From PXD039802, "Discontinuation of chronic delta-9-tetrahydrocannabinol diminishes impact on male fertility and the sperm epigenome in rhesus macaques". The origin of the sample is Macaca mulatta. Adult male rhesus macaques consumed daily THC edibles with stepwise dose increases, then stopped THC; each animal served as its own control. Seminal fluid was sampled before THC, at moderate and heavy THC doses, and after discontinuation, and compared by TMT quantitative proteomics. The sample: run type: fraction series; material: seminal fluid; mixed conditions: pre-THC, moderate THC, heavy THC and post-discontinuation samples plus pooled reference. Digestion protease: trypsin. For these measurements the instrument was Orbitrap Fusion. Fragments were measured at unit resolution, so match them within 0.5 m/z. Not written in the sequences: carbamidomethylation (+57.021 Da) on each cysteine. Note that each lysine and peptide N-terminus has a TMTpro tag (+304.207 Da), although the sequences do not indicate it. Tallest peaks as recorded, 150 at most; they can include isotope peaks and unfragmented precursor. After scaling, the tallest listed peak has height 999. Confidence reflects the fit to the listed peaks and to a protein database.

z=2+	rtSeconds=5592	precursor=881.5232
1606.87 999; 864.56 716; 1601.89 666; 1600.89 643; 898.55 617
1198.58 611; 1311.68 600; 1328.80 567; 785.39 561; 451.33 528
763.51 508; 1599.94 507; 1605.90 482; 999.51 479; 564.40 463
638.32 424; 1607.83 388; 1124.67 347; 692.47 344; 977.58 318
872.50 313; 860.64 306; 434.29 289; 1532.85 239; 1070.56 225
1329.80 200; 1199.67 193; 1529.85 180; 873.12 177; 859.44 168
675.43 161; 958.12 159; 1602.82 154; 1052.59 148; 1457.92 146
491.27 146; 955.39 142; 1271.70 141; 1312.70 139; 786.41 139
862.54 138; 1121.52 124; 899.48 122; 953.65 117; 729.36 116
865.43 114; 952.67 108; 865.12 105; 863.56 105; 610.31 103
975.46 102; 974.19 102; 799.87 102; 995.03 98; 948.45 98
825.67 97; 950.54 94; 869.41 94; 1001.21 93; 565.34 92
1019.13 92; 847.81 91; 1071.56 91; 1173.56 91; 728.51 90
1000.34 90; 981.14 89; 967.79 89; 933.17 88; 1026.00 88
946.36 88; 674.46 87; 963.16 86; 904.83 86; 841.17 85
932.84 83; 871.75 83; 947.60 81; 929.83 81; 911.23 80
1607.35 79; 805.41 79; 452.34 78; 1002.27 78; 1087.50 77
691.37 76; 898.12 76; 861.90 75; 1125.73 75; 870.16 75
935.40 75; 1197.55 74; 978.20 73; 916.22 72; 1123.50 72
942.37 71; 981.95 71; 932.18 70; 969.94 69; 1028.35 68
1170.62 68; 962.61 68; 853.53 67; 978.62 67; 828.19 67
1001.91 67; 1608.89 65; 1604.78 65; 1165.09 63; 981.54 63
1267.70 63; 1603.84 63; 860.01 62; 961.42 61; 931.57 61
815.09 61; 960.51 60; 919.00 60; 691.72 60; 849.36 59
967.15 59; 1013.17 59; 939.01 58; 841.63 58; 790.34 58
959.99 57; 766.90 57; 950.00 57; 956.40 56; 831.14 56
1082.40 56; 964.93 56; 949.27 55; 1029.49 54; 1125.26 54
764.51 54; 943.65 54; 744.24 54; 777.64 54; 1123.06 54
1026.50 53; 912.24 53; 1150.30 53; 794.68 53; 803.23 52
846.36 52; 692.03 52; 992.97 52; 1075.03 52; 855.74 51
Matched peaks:
451.33,y1 +K
564.40,y2 +L
692.47,y3 +Q
763.51,y4 +A
864.56,y5 +T
977.58,y6 +L
1124.67,y7 +F
1271.70,y8 +F
1328.80,y9 +G
491.27,b2 +EG
638.32,b3 +F
785.39,b4 +F
898.55,b5 +L
999.51,b6 +T
1070.56,b7 +A
1198.58,b8 +Q
1311.68,b9 +L
674.46,y3-H2O
675.43,y3-NH3
981.54,b6-H2O
1052.59,b7-H2O
610.31,a3
1170.62,a8
434.29,b1 or y1-NH3
872.50,prec-H2O++
452.34,y1 isotope
565.34,y2 isotope
764.51,y4 isotope
786.41,b4 isotope
899.48,b5 isotope
1000.34,b6 isotope
1071.56,b7 isotope
1199.67,b8 isotope
1312.70,b9 isotope
1329.80,y9 isotope
Best match: EGFFLTAQLK
Certainty: 99%
Calculated monoisotopic mass: 1761.0322 Da; Share of listed intensity explained: 44%; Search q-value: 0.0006